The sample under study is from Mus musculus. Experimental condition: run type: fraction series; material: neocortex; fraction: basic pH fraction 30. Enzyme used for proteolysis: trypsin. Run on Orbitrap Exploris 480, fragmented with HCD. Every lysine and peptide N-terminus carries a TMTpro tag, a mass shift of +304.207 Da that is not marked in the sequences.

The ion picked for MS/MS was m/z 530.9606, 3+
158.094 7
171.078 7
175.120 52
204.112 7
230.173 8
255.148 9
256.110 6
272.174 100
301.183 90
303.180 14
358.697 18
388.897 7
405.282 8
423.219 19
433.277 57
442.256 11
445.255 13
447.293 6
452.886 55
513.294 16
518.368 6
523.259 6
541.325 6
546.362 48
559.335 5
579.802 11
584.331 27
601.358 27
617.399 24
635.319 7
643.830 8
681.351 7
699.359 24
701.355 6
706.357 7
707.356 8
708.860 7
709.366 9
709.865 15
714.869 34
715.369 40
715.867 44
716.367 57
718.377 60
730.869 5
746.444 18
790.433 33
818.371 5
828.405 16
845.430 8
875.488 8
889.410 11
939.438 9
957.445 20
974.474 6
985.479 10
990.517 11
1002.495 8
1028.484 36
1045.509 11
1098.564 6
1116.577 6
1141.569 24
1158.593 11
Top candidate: QLAEEDAARQR
Confidence in the match: confident, 99%
Next best: none close
Matched intensity: 50% | Bond coverage: 8 of 10 | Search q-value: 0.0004 | Species: Mus musculus | Neutral mass: 1589.860 Da | Order taken from the database: A7-R9
Peak assignments:
| m/z | ion |
|---|---|
| 158.094 | y1-NH3 |
| 175.120 | y1 |
| 301.183 | y5²⁺ |
| 303.180 | y2 |
| 358.697 | y6²⁺ |
| 405.282 | a1 |
| 423.219 | y7²⁺ |
| 433.277 | b1 |
| 442.256 | y3-NH3 |
| 513.294 | y4-NH3 |
| 518.368 | a2 |
| 523.259 | y9²⁺ |
| 546.362 | b2 |
| 579.802 | y10²⁺ |
| 584.331 | y5-NH3 |
| 601.358 | y5 |
| 617.399 | b3 |
| 699.359 | y6-NH3 |
| 746.444 | b4 |
| 828.405 | y7-NH3 |
| 845.430 | y7 |
| 875.488 | b5 |
| 957.445 | y8-NH3 |
| 974.474 | y8 |
| 990.517 | b6 |
| 1028.484 | y9-NH3 |
| 1045.509 | y9 |
| 1141.569 | y10-NH3 |
| 1158.593 | y10 |